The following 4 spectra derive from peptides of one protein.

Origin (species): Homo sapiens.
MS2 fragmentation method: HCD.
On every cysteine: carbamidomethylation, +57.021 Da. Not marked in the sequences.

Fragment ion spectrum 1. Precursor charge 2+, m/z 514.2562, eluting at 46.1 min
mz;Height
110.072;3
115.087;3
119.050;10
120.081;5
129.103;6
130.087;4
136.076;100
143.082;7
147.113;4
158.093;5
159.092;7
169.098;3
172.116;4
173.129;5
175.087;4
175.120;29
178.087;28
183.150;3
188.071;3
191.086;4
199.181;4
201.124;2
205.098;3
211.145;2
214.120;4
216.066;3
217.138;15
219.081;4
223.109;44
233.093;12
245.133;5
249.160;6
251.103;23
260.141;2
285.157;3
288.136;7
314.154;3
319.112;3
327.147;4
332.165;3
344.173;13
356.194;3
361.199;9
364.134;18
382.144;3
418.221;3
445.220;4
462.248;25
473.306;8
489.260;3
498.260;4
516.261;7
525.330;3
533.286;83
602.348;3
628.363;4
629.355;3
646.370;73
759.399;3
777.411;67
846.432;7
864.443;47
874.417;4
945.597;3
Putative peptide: YSMLATWR (99%)
Fragment matches:
y1: 175.120
y2: 361.199
y3: 462.248
y4: 533.286
y5: 646.370
y6: 777.411
y7: 864.443
b2: 251.103
b3: 382.144
y1-NH3: 158.093
y2-NH3: 344.173
y3-NH3: 445.220
y4-NH3: 516.261
y5-H2O: 628.363
y6-H2O: 759.399
y7-H2O: 846.432
b2-H2O: 233.093
b3-H2O: 364.134
a2: 223.109
int SM-CO: 191.086
int ML-CO: 217.138
int SM: 219.081
int ML: 245.133
int TW-CO: 260.141
int TW: 288.136
int SML-H2O: 314.154
int SML: 332.165
Y immonium: 136.076
W immonium: 159.092

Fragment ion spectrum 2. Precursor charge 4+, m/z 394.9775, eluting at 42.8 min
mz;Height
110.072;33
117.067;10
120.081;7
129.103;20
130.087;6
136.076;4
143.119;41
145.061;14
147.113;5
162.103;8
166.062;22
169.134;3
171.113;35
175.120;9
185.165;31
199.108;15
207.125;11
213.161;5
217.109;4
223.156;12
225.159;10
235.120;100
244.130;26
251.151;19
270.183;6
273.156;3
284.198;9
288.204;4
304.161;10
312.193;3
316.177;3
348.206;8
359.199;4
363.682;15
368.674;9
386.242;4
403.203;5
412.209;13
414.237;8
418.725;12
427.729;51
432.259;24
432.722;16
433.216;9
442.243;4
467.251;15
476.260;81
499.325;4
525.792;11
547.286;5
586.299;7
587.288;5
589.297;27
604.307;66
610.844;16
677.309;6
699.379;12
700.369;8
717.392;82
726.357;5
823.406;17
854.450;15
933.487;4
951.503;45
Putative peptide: SGVIGLVPHLGDREK (99%)
Fragment matches:
y1: 147.113
y3: 432.259
y4: 547.286
y5: 604.307
y6: 717.392
y6²⁺: 359.199
y7: 854.450
y7²⁺: 427.729
y8: 951.503
y8²⁺: 476.260
y9²⁺: 525.792
y11²⁺: 610.844
b2: 145.061
b3: 244.130
b5: 414.237
y1-H2O: 129.103
y1-NH3: 130.087
y5-H2O: 586.299
y6-H2O: 699.379
y6-NH3: 700.369
y7-H2O²⁺: 418.725
y8-H2O: 933.487
y8-H2O²⁺: 467.251
a2: 117.067
a5: 386.242
int IG-CO: 143.119
int IG: 171.113
int VI-CO: 185.165
int PH-CO: 207.125
int VI: 213.161
int HL-CO: 223.156
int PH: 235.120
int HL: 251.151
int GVI: 270.183
int IGL: 284.198
int PHL: 348.206
int LGDR: 442.243
H immonium: 110.072

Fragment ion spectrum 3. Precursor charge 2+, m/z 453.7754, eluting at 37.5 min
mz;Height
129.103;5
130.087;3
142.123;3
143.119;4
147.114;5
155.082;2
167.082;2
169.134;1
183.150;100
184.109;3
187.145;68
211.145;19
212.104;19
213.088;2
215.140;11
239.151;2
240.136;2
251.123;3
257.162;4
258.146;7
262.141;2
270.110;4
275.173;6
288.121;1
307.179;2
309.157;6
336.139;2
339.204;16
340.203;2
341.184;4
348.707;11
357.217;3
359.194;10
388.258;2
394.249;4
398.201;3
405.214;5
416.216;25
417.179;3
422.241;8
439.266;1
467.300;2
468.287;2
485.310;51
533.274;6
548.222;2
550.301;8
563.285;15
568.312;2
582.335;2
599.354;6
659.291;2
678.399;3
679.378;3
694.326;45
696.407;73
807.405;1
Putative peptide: PIPNPLQK (99%)
Fragment matches:
y1: 147.114
y2: 275.173
y3: 388.258
y4: 485.310
y5: 599.354
y6: 696.407
y6²⁺: 348.707
b2: 211.145
b4: 422.241
y1-H2O: 129.103
y1-NH3: 130.087
y2-H2O: 257.162
y2-NH3: 258.146
y4-H2O: 467.300
y4-NH3: 468.287
y6-NH3: 679.378
b4-NH3: 405.214
a2: 183.150
a4: 394.249
int PN-CO: 184.109
int PN: 212.104
int PNP: 309.157
int PLQ: 339.204
int PNPLQ: 550.301

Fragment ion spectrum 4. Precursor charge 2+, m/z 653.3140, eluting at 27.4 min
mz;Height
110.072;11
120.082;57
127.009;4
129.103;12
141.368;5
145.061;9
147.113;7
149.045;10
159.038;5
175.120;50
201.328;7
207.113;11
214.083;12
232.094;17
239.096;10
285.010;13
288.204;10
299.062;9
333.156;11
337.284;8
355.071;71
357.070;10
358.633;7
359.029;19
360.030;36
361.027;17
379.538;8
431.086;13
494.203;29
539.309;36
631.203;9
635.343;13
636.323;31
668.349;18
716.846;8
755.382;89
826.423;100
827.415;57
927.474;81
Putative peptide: SGSFTASENHLR (99%)
Fragment matches:
y1: 175.120
y2: 288.204
y4: 539.309
y5: 668.349
y6: 755.382
y7: 826.423
y8: 927.474
b2: 145.061
b3: 232.094
b3-H2O: 214.083
H immonium: 110.072
F immonium: 120.082

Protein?
Tumor necrosis factor receptor superfamily member 1A (TNFRSF1A, P19438).

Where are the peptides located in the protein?
SGVIGLVPHLGDREK (25-39), SGSFTASENHLR (86-97), PIPNPLQK (333-340), YSMLATWR (401-408).

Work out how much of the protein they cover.
9% coverage, from 43 of 455 residues.